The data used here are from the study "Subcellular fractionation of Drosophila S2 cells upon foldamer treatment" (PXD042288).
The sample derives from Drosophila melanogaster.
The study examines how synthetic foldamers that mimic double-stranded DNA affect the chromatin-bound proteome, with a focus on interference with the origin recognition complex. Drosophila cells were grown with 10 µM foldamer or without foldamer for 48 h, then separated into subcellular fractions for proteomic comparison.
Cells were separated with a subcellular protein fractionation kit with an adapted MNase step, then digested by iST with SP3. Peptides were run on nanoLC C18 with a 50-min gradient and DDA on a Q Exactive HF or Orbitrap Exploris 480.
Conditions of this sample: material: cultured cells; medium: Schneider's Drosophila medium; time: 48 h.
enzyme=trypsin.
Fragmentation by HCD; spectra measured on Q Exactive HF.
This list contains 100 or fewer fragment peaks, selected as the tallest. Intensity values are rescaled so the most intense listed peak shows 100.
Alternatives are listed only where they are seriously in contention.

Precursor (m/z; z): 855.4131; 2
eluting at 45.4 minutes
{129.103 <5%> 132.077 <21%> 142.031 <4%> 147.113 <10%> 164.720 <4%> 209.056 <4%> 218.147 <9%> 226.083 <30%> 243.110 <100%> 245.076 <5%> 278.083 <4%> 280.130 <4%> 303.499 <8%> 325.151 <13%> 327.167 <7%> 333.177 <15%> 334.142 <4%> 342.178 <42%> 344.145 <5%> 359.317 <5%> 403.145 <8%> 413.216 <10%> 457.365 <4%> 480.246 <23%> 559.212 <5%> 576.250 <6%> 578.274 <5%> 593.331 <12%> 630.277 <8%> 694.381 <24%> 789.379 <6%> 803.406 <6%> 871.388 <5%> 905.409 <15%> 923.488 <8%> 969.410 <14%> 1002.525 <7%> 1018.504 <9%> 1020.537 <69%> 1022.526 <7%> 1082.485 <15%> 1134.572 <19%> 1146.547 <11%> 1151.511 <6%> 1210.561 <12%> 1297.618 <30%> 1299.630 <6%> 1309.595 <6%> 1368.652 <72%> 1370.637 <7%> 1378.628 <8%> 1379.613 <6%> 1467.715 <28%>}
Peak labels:
147.113 y1 +K
218.147 y2 +A
333.177 y3 +D
480.246 y4 +F
593.331 y5 +I
694.381 y6 +T
923.488 y8 +TQ
1020.537 y9 +P
1134.572 y10 +N
1297.618 y11 +M[Dioxidation]
1368.652 y12 +A
1467.715 y13 +V
243.110 b2 +NQ
342.178 b3 +V
413.216 b4 +A
576.250 b5 +M[Dioxidation]
129.103 y1-H2O
1002.525 y9-H2O
789.379 y14-H2O++
226.083 b2-NH3
325.151 b3-NH3
559.212 b5-NH3
278.083 M[Dioxidation]N internal
327.167 PTQ internal
334.142 VAM[Dioxidation] internal
Match: NQVAM[Dioxidation]NPTQTIFDAK - 90%
Modifications: dioxidation on M5
Intensity explained: 72%
Bond coverage: 12 of 14
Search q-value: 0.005
Protein match: Heat shock 70 kDa protein cognate 4 (Hsc70-4, P11147)
Protein positions: 57-71
Taxon: Drosophila melanogaster
Precursor neutral mass: 1708.812 Da
Order not fixed by the main ion series: N1-Q2, T8-Q9